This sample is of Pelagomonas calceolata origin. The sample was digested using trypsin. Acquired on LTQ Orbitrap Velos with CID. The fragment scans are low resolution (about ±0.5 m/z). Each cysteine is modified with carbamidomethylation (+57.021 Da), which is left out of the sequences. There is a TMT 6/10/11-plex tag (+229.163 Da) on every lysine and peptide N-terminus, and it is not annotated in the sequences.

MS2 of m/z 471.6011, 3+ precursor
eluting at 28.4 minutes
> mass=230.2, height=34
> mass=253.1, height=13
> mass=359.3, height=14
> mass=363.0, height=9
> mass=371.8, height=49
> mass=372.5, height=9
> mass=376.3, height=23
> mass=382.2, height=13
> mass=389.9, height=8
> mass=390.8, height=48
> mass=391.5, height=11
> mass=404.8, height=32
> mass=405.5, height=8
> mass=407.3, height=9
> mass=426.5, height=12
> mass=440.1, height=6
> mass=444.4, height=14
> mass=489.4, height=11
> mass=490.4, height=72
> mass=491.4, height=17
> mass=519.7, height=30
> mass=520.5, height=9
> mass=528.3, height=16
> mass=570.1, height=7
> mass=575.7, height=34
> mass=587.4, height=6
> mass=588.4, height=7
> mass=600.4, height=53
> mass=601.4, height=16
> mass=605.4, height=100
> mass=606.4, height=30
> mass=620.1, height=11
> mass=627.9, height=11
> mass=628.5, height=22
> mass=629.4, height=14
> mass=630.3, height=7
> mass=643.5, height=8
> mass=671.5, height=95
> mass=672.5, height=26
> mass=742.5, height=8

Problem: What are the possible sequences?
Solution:
* EIQAHDNK: 99%

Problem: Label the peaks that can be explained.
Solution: y1 376.3 | y2 490.4 | y3 605.4 | y4 742.5 | y4^2 371.8 | y5^2 407.3 | y7^2 528.3 | b1 359.3 | b3 600.4 | b4 671.5 | b5^2 404.8 | b7^2 519.7 | y3-18 587.4 | y3-17 588.4 | a2 444.4 | a4 643.5 | y2 M+1 491.4 | b3 M+1 601.4 | y3 M+1 606.4 | b4 M+1 672.5

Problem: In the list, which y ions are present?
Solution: y1, y2, y3, y4, y5 and y7.

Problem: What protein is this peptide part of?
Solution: Eukaryotic translation initiation factor 3 subunit I (PECAL_2P05910, A0A8J2SAB1), residues 193 to 200.